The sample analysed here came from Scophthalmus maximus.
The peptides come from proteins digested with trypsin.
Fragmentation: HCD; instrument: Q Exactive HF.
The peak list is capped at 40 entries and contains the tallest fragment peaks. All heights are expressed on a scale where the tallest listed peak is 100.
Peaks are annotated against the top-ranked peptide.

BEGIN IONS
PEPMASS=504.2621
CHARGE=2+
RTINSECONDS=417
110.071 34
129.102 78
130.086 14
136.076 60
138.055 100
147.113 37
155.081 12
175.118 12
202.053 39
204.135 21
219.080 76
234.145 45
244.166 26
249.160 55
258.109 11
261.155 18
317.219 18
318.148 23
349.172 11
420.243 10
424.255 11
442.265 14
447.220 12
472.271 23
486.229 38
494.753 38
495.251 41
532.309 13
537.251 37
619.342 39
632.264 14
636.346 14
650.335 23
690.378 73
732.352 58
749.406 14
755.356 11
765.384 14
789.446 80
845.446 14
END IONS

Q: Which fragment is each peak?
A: y1 +K at 147.113, y2 +G at 204.135, y3 +L at 317.219, y6 +GSA at 532.309, y7 +S at 619.342, y8 +A at 690.378, y9 +V at 789.446, b2 +AM[Oxidation] at 219.080, b3 +V at 318.148, y1-H2O at 129.102, y1-NH3 at 130.086, b2-CH4SO at 155.081

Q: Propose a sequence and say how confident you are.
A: AM[Oxidation]VASGSALGK
Est. probability: 99%
Alternatives: none found